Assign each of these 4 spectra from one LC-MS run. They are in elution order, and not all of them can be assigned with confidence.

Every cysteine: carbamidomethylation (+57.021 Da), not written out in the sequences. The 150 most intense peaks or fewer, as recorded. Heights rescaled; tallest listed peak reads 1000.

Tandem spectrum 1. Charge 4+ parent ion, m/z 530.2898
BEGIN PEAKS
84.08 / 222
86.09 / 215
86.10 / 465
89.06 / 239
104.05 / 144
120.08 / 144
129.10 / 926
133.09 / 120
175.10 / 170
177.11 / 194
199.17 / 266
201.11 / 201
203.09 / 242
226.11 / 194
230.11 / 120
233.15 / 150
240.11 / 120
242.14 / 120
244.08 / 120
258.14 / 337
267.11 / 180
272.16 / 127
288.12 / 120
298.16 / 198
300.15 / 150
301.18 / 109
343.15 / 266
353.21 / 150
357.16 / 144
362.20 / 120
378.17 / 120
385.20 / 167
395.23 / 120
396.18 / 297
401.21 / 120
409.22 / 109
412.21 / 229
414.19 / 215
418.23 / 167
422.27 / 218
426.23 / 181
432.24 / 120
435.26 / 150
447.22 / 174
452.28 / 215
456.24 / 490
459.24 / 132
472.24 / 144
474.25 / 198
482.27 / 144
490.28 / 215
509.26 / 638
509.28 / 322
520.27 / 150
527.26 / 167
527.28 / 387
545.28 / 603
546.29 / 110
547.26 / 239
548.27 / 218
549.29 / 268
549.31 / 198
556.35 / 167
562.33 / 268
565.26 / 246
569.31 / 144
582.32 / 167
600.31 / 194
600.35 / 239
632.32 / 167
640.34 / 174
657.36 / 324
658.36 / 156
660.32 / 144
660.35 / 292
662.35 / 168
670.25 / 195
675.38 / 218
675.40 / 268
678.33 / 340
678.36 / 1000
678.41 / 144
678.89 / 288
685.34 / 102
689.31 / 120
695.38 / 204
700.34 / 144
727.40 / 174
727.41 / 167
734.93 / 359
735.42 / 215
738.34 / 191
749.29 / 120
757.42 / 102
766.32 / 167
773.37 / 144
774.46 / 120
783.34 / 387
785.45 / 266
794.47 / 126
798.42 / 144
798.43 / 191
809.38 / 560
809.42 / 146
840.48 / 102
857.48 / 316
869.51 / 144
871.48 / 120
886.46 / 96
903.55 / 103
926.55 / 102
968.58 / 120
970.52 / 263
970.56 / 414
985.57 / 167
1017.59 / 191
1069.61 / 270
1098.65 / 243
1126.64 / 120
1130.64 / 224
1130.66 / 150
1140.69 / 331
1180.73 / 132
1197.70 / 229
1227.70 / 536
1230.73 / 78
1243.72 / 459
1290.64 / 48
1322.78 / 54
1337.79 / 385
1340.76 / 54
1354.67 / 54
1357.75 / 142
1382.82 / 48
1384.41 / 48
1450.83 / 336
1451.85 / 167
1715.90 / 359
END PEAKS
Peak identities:
- y1, 175.10
- y2, 288.12
- y3, 435.26
- b9, 785.45
- b12, 1069.61
- b13, 1126.64
- b15 2+, 678.89
- b16 2+, 735.42
- y3-NH3, 418.23
- b6-NH3, 527.28
- L/I immonium, 86.10
- M immonium, 104.05
- F immonium, 120.08
Best candidate: NSVVSGGLAINGGVMLTLFLR 90%

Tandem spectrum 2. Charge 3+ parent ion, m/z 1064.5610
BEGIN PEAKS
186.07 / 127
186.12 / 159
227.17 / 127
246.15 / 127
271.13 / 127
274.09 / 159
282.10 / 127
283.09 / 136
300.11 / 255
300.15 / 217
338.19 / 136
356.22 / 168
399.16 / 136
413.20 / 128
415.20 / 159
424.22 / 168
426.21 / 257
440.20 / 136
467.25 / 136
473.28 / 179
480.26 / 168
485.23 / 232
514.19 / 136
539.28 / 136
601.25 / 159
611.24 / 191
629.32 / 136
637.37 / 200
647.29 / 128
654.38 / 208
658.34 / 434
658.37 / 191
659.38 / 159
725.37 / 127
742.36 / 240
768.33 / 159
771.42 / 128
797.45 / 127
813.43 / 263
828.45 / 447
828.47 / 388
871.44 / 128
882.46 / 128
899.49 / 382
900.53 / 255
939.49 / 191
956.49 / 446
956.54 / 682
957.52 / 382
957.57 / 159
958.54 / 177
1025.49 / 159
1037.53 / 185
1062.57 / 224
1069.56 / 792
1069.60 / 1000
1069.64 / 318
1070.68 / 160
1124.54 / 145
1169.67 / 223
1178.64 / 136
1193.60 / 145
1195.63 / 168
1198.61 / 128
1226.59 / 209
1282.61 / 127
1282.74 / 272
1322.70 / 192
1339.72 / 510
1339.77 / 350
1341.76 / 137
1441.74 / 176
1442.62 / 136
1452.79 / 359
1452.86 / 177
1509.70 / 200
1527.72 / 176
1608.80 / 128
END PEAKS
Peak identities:
- y4, 514.19
- y5, 601.25
- y11, 1178.64
- y21 3+, 742.36
- b25 2+, 1339.72
- b27 2+, 1452.79
- b28 2+, 1509.70
- y2-NH3, 271.13
Best candidate: ISFSYLKEVLVIM[+15.9949]CTGGVSASGFKSLLLR 90%

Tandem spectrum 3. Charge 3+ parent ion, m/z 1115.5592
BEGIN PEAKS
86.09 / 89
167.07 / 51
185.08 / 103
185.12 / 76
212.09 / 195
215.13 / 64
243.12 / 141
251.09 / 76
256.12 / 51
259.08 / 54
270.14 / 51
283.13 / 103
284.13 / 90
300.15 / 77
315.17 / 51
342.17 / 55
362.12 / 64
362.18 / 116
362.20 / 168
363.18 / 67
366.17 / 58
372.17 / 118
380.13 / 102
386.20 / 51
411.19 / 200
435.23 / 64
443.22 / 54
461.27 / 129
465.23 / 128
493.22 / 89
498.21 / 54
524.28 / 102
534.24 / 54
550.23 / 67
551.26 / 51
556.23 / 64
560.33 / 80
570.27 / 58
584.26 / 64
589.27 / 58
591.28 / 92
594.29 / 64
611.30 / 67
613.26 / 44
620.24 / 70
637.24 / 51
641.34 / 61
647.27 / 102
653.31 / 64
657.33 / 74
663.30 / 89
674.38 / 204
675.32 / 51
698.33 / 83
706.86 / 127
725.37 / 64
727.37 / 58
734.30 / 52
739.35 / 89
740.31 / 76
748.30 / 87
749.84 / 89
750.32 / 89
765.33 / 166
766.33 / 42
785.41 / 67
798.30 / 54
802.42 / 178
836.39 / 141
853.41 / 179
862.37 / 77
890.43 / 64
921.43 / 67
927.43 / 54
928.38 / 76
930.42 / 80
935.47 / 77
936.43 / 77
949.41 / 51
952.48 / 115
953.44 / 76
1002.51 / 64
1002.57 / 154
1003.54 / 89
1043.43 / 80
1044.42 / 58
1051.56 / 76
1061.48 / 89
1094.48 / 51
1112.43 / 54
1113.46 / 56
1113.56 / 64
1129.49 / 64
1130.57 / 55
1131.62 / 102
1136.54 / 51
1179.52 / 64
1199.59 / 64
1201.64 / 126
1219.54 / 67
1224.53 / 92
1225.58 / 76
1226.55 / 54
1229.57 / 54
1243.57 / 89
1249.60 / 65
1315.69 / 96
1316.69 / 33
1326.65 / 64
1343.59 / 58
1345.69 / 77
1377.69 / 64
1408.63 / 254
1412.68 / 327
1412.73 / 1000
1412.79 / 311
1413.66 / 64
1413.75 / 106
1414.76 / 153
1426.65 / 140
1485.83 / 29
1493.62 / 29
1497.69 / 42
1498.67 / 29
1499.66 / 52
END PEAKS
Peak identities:
- y3, 362.20
- y4, 461.27
- y5, 560.33
- y6, 674.38
- y7, 802.42
- y9, 1002.57
- y11, 1201.64
- y12, 1315.69
- y30 3+, 1061.48
- b2, 251.09
- b3, 380.13
- b4, 493.22
- b5, 550.23
- b7, 765.33
- b8, 928.38
- b10, 1129.49
- b12, 1343.59
- y4-H2O, 443.22
- y6-NH3, 657.33
- y7-NH3, 785.41
- y10-NH3, 1113.56
- b6-NH3, 647.27
- b7-NH3, 748.30
- b10-NH3, 1112.43
- b11-H2O, 1224.53
- b14-H2O, 1497.69
- a4, 465.23
- y27 2+ or b13-H2O, 1426.65
- L/I immonium, 86.09
- y6 iso1, 675.32
- b7 iso1, 766.33
- y9 iso1, 1003.54
- y12 iso1, 1316.69
Best candidate: YSELGNTYNSITTALSNISNAQSLQNVVSKK 99%

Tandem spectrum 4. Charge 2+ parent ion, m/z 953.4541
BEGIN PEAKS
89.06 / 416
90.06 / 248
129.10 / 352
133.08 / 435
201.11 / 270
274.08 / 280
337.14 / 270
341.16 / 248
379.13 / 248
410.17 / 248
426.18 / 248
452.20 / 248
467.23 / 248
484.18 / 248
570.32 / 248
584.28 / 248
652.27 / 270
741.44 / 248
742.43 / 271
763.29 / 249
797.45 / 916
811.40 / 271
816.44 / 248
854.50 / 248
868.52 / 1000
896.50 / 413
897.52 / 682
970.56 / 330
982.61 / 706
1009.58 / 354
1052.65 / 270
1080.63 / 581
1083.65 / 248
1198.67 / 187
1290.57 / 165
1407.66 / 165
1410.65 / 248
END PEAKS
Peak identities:
- y7, 896.50
- y9, 1052.65
- y13, 1407.66
- b5, 570.32
- b7, 797.45
- b8, 854.50
- y1-H2O, 129.10
- y2-NH3, 201.11
- y15-H2O 2+, 816.44
Best candidate: QKNQAINGGVNQFCEAK 70%; else another sequence or form 30%

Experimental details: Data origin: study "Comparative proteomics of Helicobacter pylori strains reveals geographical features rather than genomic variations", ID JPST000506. Sample details: organism: Helicobacter pylori. The peptides result from digestion with trypsin. MS2 resolution: low (0.5 m/z tolerance).